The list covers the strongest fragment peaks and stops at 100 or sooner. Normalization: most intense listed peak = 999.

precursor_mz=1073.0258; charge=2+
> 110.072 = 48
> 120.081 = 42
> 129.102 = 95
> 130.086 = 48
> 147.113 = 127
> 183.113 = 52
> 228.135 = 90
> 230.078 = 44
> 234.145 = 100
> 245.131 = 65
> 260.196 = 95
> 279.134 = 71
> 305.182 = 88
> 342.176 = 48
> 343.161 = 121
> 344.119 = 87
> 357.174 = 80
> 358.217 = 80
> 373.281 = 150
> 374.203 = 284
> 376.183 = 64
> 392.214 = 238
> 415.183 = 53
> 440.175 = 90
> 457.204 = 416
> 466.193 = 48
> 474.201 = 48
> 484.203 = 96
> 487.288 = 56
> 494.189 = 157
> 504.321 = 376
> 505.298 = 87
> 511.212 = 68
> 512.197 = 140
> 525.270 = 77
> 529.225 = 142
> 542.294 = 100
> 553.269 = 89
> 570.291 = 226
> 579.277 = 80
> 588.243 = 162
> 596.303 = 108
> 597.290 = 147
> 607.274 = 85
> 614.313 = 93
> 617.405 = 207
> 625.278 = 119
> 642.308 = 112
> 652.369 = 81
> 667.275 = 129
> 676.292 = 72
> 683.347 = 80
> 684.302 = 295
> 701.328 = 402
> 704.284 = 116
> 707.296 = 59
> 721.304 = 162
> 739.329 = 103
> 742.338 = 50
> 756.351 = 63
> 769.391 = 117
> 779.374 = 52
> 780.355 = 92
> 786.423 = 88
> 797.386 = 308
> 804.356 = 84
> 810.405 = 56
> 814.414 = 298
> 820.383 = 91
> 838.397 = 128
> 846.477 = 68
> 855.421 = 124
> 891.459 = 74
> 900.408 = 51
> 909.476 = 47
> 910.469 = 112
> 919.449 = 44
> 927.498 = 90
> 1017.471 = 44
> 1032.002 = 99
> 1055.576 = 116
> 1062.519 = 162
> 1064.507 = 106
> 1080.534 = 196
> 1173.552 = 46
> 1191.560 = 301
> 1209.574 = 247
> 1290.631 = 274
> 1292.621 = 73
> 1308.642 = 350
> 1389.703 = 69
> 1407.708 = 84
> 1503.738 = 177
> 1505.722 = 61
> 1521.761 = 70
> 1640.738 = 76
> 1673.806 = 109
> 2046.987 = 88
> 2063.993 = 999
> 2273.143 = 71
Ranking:
#1 LGEDNINVVE[-18.0106]GNEQFISASK 0.70
#2 LGEDNINVVEGNE[-18.0106]QFISASK 0.15
Observed mass: 2144.037 Da
Annotation, assuming the first: {"imm. F": 120.081, "y1-H2O+": 129.102, "y1-NH3+": 130.086, "y1+": 147.113, "y2+": 234.145, "y3+": 305.182, "NIN internal": 342.176, "DNI internal": 343.161, "y4-H2O+": 374.203, "y4+": 392.214, "b4+": 415.183, "DNIN internal": 457.204, "y5-H2O+": 487.288, "y5+": 505.298, "b5-H2O+": 511.212, "b5-NH3+": 512.197, "b5+": 529.225, "a6+": 614.313, "b6-NH3+": 625.278, "b6+": 642.308, "y6+": 652.369, "b7-NH3+": 739.329, "b7+": 756.351, "b8-NH3+": 838.397, "b8+": 855.421, "y8-H2O+": 891.459, "y8+": 909.476, "y10-H2O+": 1062.519, "precursor-NH3++": 1064.507, "y10+": 1080.534, "y11-H2O+": 1173.552, "y11+": 1191.560, "y12+": 1290.631, "y13+": 1389.703, "y14+": 1503.738, "b15+": 1640.738}

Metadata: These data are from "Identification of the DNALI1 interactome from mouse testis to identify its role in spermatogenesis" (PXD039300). The biological material was derived from Mus musculus. Sample conditions: material: testis; genotype: wild type; treatment: anti-DNALI1 immunoprecipitation; extract: anti-DNALI1 immunoprecipitate; method: Orbitrap Fusion HCD DDA. The digest was prepared with trypsin. Fragment peaks have been charge-reduced to 1+ wherever their charge could be determined.